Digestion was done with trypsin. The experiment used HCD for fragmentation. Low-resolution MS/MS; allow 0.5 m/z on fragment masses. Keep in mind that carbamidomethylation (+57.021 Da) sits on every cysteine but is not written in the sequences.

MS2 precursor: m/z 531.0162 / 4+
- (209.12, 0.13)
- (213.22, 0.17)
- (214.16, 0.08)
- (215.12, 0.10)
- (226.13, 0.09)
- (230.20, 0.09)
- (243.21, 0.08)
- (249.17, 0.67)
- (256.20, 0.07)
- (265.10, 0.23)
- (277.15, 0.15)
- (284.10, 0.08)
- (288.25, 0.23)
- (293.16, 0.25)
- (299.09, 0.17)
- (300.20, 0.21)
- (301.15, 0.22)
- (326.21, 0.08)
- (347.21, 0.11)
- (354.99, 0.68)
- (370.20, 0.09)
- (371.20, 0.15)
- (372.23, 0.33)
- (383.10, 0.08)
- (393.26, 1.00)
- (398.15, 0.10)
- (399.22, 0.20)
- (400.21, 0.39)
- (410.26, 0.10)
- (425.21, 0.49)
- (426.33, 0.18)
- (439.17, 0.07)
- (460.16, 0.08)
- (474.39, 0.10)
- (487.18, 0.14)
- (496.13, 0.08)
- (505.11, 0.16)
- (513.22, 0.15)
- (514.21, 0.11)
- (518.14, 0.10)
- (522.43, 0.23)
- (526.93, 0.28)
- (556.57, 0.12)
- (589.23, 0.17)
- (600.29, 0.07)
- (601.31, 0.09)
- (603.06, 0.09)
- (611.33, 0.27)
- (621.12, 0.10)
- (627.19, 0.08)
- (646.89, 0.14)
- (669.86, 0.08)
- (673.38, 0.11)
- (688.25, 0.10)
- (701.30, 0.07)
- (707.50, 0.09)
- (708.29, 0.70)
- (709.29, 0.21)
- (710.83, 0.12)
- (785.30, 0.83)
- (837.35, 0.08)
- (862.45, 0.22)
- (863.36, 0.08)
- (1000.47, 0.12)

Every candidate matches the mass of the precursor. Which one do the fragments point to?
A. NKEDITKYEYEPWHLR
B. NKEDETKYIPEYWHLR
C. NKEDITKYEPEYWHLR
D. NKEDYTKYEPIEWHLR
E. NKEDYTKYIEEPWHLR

Answer: A

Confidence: 0.99
Ion assignments: {"213.22": "y3^2", "215.12": "a2", "226.13": "b2-NH3", "243.21": "b2", "288.25": "y2", "354.99": "y5^2", "372.23": "b3", "425.21": "y3", "426.33": "y3 M+1", "474.39": "y10^3", "487.18": "b4", "600.29": "b5", "611.33": "y4", "627.19": "y14^3", "646.89": "y9^2", "669.86": "y15^3", "701.30": "b6", "707.50": "b11^2", "708.29": "y5", "709.29": "y5 M+1", "710.83": "y10^2", "837.35": "y6", "1000.47": "y7"}